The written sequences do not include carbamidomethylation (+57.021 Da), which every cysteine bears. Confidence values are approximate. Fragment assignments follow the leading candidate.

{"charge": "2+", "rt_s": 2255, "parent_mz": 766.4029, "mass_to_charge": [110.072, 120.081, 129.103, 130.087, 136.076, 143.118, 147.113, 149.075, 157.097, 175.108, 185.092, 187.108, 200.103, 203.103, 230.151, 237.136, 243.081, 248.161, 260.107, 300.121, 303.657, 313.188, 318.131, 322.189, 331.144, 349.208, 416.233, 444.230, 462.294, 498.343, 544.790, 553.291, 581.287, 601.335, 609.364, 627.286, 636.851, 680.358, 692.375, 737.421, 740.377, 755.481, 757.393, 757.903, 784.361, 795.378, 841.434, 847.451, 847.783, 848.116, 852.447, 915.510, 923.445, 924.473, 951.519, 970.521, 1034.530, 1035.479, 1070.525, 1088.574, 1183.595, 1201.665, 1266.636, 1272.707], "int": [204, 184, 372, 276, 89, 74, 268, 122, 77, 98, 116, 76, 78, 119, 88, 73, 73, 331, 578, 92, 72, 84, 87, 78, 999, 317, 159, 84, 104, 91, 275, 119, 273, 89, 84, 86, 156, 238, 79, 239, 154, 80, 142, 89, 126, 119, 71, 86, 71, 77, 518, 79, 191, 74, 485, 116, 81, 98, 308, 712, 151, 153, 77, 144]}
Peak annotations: 110.072 imm H, 120.081 imm F, 129.103 y1-H2O, 130.087 y1-NH3, 147.113 y1, 175.108 int. TT-CO, 185.092 int. TT-H2O, 200.103 int. QA, 203.103 int. TT, 230.151 y2-H2O, 237.136 int. HV, 243.081 b2-NH3, 248.161 y2, 260.107 b2, 313.188 int. QAI, 322.189 int. AIH, 331.144 b3, 349.208 y3, 416.233 a4, 444.230 b4, 462.294 y4, 544.790 y10++, 553.291 a5, 581.287 b5, 601.335 y11++, 609.364 y5, 636.851 y12++, 680.358 b6, 692.375 y13-NH3++, 737.421 y7, 757.393 precursor-H2O++, 795.378 b7, 852.447 y8, 923.445 b9, 951.519 y9, 1070.525 b10, 1088.574 y10, 1183.595 b11, 1201.665 y11, 1266.636 b12-H2O, 1272.707 y12
Match: MQAIHVDGAFLTTK
Confidence in the match: 99%
Molecular formula: C68H110N18O20S
Calculated monoisotopic mass: 1530.7864 Da
Backbone bonds with an ion: 11 of 13
Precursor neutral mass: 1530.791 Da
Order not fixed by the main ion series: M1-Q2, G8-A9

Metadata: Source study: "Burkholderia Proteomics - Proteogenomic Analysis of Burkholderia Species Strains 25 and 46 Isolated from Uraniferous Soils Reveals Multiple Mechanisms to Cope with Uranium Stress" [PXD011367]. Sampled organism(s): Burkholderia sp. H5.7(2011). Recorded for this sample: strain: SRS-46; genome: SAMN08567954; material: cells; treatment: untreated (no uranium); dose: 0 µM uranium; time: 1 day; medium: 4 M medium with 0.04% yeast extract. Protein cleavage by trypsin. Measured on Q Exactive.